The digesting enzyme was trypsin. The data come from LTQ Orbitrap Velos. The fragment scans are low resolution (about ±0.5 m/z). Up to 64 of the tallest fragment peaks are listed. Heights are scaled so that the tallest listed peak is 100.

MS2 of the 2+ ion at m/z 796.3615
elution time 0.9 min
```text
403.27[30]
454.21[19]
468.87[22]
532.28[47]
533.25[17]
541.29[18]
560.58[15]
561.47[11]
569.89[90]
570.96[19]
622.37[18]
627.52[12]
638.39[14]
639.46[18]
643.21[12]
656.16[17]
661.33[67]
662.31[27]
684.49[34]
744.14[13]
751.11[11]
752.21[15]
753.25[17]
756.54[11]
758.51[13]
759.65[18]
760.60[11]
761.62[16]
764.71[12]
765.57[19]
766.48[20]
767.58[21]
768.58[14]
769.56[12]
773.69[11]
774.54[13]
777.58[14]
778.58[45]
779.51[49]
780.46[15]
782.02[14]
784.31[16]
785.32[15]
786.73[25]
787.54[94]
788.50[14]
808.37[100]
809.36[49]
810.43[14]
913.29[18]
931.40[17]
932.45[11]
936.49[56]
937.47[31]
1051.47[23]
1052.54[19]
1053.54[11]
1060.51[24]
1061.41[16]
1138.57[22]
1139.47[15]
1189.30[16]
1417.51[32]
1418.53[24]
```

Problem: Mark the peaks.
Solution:
403.27 → y3
454.21 → b5
468.87 → y7^2
532.28 → y4
533.25 → y4 13C
541.29 → b6
569.89 → y9^2
627.52 → y10^2
656.16 → b7 or y11^2
661.33 → y5
662.31 → y5 13C
684.49 → y12^2
784.31 → b8
787.54 → precursor-H2O^2
808.37 → y6
809.36 → y6 13C
931.40 → b9
932.45 → b9 13C
936.49 → y7
937.47 → y7 13C
1051.47 → y8
1052.54 → y8 13C
1060.51 → b10
1061.41 → b10 13C
1138.57 → y9
1139.47 → y9 13C
1417.51 → b13
1418.53 → b13 13C

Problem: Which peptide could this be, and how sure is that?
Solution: (pyro)-QIGGDSDKFEELDR - 0.99